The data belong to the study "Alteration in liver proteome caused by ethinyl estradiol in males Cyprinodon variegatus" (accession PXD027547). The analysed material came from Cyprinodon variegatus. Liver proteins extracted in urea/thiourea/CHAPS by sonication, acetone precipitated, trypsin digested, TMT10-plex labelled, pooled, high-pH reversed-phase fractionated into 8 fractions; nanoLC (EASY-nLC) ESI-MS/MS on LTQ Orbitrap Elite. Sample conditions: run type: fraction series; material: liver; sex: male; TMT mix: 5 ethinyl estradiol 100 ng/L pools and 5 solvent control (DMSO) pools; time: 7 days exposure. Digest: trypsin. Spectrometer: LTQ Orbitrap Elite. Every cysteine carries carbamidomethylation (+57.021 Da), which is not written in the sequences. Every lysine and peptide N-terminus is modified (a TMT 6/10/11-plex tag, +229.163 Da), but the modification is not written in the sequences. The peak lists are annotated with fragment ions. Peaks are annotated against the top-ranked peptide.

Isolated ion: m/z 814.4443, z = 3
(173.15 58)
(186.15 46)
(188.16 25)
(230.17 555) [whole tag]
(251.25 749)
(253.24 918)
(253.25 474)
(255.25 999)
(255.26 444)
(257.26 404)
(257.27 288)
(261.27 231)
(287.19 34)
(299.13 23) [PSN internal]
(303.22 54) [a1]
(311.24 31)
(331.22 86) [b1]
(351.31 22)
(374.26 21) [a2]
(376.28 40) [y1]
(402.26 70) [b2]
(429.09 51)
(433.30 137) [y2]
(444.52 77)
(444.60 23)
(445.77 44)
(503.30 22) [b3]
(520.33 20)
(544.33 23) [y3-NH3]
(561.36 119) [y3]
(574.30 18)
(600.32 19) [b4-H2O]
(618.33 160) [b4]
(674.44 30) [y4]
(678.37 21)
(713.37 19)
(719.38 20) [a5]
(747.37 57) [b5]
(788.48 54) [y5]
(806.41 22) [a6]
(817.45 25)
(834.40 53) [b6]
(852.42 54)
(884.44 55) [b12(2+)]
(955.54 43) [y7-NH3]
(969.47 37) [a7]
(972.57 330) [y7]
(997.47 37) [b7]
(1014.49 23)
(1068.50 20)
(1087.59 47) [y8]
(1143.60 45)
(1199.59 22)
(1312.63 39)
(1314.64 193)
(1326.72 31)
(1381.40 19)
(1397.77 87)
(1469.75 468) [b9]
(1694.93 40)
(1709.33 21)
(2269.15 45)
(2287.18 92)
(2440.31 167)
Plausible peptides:
1. TATDESYKDPSNLQGK: 0.99
Calculated monoisotopic mass: 2440.3054 Da | Mass error: +2.3 ppm | Intensity explained: 30% | Cleavages seen: 14 of 15 | Taxon: Cyprinodon variegatus